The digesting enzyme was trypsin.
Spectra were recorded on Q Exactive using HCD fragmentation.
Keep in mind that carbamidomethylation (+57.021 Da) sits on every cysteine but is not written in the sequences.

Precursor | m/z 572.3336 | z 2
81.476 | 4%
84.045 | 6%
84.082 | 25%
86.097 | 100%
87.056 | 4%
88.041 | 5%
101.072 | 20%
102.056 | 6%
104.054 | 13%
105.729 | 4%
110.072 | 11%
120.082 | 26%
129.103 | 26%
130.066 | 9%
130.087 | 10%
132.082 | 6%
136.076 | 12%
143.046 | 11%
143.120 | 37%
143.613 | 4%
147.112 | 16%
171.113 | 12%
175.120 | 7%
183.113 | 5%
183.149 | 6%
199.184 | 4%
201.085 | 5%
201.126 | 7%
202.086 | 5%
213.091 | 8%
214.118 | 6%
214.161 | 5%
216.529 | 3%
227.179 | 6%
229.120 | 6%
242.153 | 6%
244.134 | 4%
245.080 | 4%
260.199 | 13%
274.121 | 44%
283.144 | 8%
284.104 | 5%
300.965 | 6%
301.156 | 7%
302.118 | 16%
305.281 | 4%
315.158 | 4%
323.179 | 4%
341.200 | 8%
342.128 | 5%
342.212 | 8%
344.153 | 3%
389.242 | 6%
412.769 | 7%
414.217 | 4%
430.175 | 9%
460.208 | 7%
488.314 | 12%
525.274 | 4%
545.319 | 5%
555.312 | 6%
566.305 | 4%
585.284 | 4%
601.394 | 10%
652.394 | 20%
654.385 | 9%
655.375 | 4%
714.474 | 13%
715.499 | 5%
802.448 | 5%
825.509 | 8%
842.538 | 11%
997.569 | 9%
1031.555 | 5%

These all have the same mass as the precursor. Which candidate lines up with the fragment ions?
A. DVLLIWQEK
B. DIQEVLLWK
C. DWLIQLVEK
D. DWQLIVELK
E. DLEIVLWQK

Candidate D: DWQLIVELK. The counts of b and y ions that match are 1 for A, 3 for B, 4 for C, 9 for D and 2 for E.

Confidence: confident
Ion assignments: 84.05 = immonium E-H2O, 84.08 = immonium K-NH3, 86.10 = immonium L/I, 88.04 = a1, 101.07 = immonium Q, 102.06 = immonium E, 129.10 = y1-H2O, 130.09 = y1-NH3, 147.11 = y1, 260.20 = y2, 274.12 = a2, 284.10 = b2-H2O, 302.12 = b2, 389.24 = y3, 412.77 = y7-H2O++, 430.18 = b3, 488.31 = y4, 601.39 = y5, 714.47 = y6, 825.51 = y7-NH3, 842.54 = y7